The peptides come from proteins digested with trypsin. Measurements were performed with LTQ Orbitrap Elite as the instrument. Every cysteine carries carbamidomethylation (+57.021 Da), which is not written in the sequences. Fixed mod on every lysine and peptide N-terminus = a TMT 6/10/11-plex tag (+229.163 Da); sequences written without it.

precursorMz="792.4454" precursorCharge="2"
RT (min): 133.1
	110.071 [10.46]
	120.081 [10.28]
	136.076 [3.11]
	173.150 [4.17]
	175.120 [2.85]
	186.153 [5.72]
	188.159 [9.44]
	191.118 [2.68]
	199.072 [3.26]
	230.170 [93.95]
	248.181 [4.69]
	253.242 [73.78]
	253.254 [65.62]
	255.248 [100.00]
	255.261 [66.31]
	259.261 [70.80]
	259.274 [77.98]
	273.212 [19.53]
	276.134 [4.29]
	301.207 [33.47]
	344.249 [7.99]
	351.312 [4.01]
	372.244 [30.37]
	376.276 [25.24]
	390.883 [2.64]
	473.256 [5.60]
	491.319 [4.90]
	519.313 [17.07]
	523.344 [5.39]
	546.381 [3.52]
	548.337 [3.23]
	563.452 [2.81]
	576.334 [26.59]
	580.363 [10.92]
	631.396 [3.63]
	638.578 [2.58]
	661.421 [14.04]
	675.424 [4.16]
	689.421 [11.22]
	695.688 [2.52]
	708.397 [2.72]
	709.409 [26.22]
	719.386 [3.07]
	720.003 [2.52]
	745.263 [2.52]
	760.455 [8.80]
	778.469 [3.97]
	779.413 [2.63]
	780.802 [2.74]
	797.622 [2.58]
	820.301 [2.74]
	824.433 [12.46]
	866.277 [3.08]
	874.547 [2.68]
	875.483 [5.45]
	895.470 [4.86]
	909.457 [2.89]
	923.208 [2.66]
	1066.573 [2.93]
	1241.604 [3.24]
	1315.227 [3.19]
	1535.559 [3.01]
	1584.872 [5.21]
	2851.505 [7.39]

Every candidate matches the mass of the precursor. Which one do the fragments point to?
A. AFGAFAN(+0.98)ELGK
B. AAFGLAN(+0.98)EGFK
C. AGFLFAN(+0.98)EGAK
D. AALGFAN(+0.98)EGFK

B. Matched b and y ion counts: 6 for A, 13 for B, 2 for C and 11 for D.

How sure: secure
Labelled peaks: [(230.170, "whole tag"), (301.207, "b1"), (372.244, "b2"), (576.334, "b4"), (709.409, "y4"), (376.276, "y1"), (273.212, "a1"), (519.313, "b3"), (661.421, "a5"), (824.433, "y5"), (689.421, "b5"), (580.363, "y3"), (120.081, "Imm-F"), (760.455, "b6"), (344.249, "a2"), (875.483, "b7"), (523.344, "y2"), (491.319, "a3"), (895.470, "y6"), (276.134, "int AFG"), (548.337, "a4")]